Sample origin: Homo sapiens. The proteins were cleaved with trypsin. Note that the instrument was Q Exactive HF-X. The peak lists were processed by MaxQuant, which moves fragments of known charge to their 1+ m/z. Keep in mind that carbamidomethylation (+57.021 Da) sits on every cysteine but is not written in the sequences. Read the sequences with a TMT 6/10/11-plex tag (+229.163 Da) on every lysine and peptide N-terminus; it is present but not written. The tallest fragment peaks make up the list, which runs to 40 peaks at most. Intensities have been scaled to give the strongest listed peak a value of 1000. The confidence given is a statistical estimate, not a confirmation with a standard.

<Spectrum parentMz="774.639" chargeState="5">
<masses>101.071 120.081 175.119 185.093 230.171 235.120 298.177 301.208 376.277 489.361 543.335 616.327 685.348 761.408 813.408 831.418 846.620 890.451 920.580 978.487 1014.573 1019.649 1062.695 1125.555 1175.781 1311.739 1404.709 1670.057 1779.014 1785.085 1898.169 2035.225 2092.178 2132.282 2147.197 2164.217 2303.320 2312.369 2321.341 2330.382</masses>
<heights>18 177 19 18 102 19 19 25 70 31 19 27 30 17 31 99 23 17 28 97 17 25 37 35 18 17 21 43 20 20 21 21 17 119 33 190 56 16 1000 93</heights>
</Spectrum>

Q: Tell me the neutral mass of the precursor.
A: In daltons, 3868.159, from (m/z − 1.00728) × 5.

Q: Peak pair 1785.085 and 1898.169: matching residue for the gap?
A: A gap of 113.084 fits leucine or isoleucine (L/I), residue mass 113.084.

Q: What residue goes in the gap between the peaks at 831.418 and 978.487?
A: The spacing comes out at 147.069. That corresponds to phenylalanine (F), residue mass 147.068.

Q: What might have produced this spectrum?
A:
1. NTNGSQFFITTVPTPHLDGKHVVFGQVIK 0.99

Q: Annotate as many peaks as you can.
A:
ion	m/z
imm. Q	101.071
imm. F	120.081
intact tag	230.171
internal TVP	298.177
y1	376.277
y2	489.361
b4	616.327
b5-H2O	685.348
b6-H2O	813.408
b6	831.418
y6	920.580
b7	978.487
y7	1019.649
b8	1125.555
y11	1670.057
y12	1785.085
y13	1898.169
y14	2035.225
y15	2132.282
y17-H2O	2312.369
y17	2330.382

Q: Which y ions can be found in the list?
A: y1, y2, y6, y7, y11, y12, y13, y14, y15 and y17.